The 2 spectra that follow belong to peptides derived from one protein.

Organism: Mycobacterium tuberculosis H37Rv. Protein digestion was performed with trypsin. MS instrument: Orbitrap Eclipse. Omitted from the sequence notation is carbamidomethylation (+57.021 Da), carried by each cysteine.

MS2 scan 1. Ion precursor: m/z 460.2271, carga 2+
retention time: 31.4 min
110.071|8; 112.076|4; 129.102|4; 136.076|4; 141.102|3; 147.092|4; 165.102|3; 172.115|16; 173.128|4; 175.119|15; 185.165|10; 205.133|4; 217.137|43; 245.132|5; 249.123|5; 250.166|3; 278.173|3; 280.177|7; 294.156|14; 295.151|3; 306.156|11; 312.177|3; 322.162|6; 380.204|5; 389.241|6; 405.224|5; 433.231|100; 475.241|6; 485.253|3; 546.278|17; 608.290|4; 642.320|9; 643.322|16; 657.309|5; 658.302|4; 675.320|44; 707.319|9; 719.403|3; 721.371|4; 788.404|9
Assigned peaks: 175.119 = y_1+, 312.177 = y_2+, 475.241 = y_3+, 546.278 = y_4+, 675.320 = y_5+, 788.404 = y_6+, 245.132 = b_2+, 295.151 = y_2-NH3+, 657.309 = y_5-H2O+, 217.137 = a_2+, 110.071 = H immonium, 136.076 = Y immonium
Candidate: MIEAYHR - 0.99

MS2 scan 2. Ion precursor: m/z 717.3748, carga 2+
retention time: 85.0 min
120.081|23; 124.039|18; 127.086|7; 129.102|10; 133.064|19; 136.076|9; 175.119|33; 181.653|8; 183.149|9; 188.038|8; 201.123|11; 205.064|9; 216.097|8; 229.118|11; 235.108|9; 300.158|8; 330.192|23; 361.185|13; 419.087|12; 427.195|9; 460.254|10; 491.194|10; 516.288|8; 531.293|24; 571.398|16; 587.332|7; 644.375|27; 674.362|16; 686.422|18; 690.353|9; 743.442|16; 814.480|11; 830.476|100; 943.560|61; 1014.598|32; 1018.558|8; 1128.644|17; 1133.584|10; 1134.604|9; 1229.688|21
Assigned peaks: 175.119 = y_1+, 361.185 = y_3+, 460.254 = y_4+, 531.293 = y_5+, 644.375 = y_6+, 743.442 = y_7+, 830.476 = y_8+, 943.560 = y_9+, 1014.598 = y_10+, 1128.644 = y_11+, 1229.688 = y_12+, 205.064 = b_2+, 491.194 = b_5+, 427.195 = b_5-CH4SO+, 201.123 = internal IS, 216.097 = internal TN
Candidate: GM(+15.99)TNAISVLAVADR - 0.99

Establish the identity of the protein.
Fructose-1,6-bisphosphatase class 2 (glpX, P9WN21).

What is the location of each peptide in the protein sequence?
GMTNAISVLAVADR (124-137), MIEAYHR (333-339).

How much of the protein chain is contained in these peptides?
The sequence coverage is 21 of 362 residues, equal to 6%.